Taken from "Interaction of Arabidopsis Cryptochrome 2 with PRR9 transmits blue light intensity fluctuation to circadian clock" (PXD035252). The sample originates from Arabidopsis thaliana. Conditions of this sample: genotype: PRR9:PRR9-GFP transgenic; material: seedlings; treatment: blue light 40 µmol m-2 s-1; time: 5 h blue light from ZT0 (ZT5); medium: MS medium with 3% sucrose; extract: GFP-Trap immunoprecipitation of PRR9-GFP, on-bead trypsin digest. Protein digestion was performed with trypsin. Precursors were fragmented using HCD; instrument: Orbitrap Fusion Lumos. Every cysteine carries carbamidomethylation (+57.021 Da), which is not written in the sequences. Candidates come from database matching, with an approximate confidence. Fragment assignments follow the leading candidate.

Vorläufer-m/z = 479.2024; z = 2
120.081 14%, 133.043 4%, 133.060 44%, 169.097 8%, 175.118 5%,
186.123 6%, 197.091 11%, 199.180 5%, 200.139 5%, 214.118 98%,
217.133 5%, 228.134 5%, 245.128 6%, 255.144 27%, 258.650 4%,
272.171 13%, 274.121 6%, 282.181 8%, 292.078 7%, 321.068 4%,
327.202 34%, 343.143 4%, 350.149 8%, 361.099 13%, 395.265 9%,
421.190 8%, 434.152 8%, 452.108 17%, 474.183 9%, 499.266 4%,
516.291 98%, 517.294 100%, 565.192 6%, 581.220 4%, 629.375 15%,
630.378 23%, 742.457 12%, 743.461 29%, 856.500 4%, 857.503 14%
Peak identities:
133.060 → y1
452.108 → b3
120.081 → imm F
292.078 → b2
565.192 → b4
228.134 → y2-H2O
133.043 → imm C(cam)
Interpretation: MCCLFIN (prob. 0.50)